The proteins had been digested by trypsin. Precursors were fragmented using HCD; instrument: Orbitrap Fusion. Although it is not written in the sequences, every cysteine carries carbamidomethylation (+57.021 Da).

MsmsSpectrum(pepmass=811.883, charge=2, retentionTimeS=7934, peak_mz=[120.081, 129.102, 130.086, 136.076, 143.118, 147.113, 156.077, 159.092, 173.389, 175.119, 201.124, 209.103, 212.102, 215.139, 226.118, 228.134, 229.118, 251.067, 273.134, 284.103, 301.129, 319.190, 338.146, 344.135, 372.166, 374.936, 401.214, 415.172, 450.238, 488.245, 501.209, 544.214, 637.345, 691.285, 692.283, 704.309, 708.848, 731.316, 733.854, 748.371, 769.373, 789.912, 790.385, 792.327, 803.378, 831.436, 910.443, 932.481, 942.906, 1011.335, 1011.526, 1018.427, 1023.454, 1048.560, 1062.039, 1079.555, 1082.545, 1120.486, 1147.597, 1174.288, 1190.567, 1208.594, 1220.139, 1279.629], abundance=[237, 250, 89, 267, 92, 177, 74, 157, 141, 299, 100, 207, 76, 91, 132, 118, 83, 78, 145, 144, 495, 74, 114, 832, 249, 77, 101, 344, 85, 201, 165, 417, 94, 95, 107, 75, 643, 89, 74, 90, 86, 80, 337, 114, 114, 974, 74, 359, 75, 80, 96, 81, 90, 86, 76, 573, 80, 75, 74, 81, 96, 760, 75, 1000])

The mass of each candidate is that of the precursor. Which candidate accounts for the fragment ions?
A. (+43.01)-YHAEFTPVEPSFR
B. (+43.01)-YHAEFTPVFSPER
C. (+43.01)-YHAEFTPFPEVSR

Chosen: B ((+43.01)-YHAEFTPVFSPER). Matching the b and y ions to the spectrum gives 12 for A, 14 for B and 12 for C.

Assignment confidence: very likely, 90%
Peak identities:
imm. F	120.081
imm. Y	136.076
y1	175.119
internal HA	209.103
internal HAE	338.146
b2	344.135
y3	401.214
b3	415.172
y4	488.245
b4	544.214
b5	691.285
y12^2+	708.848
b6	792.327
y7	831.436
y8	932.481
y9	1079.555
y10	1208.594
y11	1279.629